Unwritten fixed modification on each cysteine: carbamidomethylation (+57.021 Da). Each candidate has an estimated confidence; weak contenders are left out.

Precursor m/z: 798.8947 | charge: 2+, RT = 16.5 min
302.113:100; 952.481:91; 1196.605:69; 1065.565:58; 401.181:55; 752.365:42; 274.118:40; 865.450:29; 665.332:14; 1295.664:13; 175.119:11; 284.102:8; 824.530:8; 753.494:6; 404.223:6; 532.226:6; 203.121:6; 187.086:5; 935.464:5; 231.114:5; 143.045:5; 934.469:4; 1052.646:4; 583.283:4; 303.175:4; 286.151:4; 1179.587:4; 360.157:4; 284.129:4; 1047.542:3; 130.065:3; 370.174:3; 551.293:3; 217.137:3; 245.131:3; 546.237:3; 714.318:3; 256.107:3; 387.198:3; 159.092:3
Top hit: DWVMLSLSNFTQR, probability 99%
Calculated monoisotopic mass: 1595.7766 Da | Precursor mass error: -1.1 ppm | Explained intensity: 92% | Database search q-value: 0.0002 | Observed mass: 1595.775 Da | Order taken from the database: D1-W2
Peak annotations:
- y(1), 175.119
- y(2), 303.175
- y(3), 404.223
- y(4), 551.293
- y(5), 665.332
- y(6), 752.365
- y(7), 865.450
- y(8), 952.481
- y(9), 1065.565
- y(10), 1196.605
- y(11), 1295.664
- b(2), 302.113
- b(3), 401.181
- b(4), 532.226
- y(2)-NH3, 286.151
- y(3)-NH3, 387.198
- y(8)-H2O, 934.469
- y(8)-NH3, 935.464
- y(9)-H2O, 1047.542
- y(10)-NH3, 1179.587
- b(2)-H2O, 284.102
- b(6)-H2O, 714.318
- a(2), 274.118
- internal-VM-CO, 203.121
- internal-ML-CO, 217.137
- internal-VM, 231.114
- internal-ML, 245.131
- W immonium, 159.092

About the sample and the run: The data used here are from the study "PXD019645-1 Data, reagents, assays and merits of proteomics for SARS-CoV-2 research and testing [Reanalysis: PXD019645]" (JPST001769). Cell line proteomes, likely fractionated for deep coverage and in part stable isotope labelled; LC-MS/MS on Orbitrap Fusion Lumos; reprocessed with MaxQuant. enzyme=trypsin. Acquired on Orbitrap Fusion Lumos.